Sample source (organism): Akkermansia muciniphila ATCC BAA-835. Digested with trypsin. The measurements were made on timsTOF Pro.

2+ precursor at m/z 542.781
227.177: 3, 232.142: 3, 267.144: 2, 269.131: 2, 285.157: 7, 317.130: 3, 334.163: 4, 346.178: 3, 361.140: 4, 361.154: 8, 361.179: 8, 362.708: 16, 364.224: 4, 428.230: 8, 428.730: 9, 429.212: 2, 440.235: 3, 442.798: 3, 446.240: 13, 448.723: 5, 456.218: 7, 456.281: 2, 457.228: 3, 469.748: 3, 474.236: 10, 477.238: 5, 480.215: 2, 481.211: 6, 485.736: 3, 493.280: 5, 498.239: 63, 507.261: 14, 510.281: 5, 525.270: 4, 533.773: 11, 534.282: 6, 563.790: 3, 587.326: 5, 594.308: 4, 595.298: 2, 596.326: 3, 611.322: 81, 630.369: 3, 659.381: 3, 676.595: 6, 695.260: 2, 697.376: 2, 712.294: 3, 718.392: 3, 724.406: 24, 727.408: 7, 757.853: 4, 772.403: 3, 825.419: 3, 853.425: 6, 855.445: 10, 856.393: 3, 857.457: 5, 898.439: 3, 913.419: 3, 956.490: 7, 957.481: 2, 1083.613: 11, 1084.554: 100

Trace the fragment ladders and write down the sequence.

The 2+ precursor ion, m/z 542.781, has neutral mass 1083.547 Da.

Take water plus a proton (19.018) as the start and read the y series from the C-terminus:
y2 232.142: +213.124 = a gap, perhaps G + R, or N + V
y3 361.179: +129.037 = E
y4 498.239: +137.060 = H
y5 611.322: +113.083 = L/I
y6 724.406: +113.084 = L/I
y7 855.445: +131.039 = M
y8 956.490: +101.045 = T
Difference between MH+ and the last y ion: 128.06 = a gap, perhaps Q, or A + G

b ladder, starting at 1.007 for a proton, read from the N-terminus:
b(n) 361.154: +360.147 = a gap (residues unknown)
b(n) 474.236: +113.082 = L/I
b(n) 587.326: +113.090 = L/I
b(n) 853.425: +266.099 = a gap, perhaps E + H
Remaining mass between the last b ion and MH+ - H2O: 213.12 = a gap, perhaps G + R, or N + V

These singly charged ions give only part of the sequence: [128.06]TMLLHE[213.124]. Each L may be isoleucine.

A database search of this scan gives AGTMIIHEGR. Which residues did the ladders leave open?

128.06 Da is AG, whose residues add up to 128.059.
213.124 Da is GR, whose residues add up to 213.123.
The peptide's calculated mass is 1083.550 Da.

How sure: 0.99
Explained peaks: y2 (232.142) | y3 (361.179) | y4 (498.239) | y5 (611.322) | y6 (724.406) | y6++ (362.708) | y7 (855.445) | y7++ (428.230) | y8 (956.490) | y9++ (507.261) | b4 (361.154) | b5 (474.236) | b6 (587.326) | b8 (853.425) | y4-NH3 (481.211) | y5-NH3 (594.308) | y8-H2O++ (469.748) | a5 (446.240) | a8 (825.419) | precursor-H2O++ (533.773) | precursor (1084.554) | internal TMI (346.178)